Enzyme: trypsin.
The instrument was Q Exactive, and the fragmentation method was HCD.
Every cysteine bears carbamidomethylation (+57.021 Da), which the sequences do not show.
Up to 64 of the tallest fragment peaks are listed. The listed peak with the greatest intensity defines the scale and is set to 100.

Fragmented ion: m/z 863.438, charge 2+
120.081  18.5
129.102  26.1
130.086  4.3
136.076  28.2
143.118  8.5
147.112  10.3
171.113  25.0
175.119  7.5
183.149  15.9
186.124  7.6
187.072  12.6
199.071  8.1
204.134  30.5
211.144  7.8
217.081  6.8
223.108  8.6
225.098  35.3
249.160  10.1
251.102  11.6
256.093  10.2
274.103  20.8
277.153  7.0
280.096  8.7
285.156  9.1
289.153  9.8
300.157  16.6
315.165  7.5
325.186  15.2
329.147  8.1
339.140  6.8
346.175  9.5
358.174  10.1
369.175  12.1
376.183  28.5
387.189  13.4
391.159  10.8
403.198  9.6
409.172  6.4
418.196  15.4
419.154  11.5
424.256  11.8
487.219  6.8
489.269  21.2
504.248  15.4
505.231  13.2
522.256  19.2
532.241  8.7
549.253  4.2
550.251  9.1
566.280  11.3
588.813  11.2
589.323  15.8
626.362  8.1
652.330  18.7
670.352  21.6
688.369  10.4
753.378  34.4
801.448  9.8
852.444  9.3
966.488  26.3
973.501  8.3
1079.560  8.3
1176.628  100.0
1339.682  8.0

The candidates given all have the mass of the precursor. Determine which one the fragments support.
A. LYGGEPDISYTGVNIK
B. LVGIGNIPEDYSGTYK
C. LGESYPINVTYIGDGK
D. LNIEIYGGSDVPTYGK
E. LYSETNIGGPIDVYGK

Choose C, LGESYPINVTYIGDGK. Tally of matched b and y ions: 2 for A, 1 for B, 18 for C, 2 for D and 3 for E.

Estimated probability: 99%
Identified fragments: 129.102 y1-H2O, 130.086 y1-NH3, 136.076 imm. Y, 143.118 a2, 147.112 y1, 171.113 b2, 183.149 internal PI-CO, 186.124 y2-H2O, 187.072 internal GE, 199.071 internal ES-H2O, 204.134 y2, 211.144 internal PI, 217.081 internal ES, 223.108 internal SY-CO, 249.160 internal YI-CO, 251.102 internal SY, 256.093 internal GES-H2O, 274.103 internal GES, 277.153 internal YI, 300.157 b3, 315.165 internal NVT, 325.186 internal PIN, 358.174 y4-H2O, 369.175 b4-H2O, 376.183 y4, 387.189 b4, 424.256 internal PINV, 489.269 y5, 522.256 a5, 532.241 b5-H2O, 550.251 b5, 588.813 y11^2, 652.330 y6, 670.352 y12^2, 688.369 internal PINVTY, 753.378 y7, 852.444 y8, 966.488 y9, 973.501 b9, 1079.560 y10, 1176.628 y11, 1339.682 y12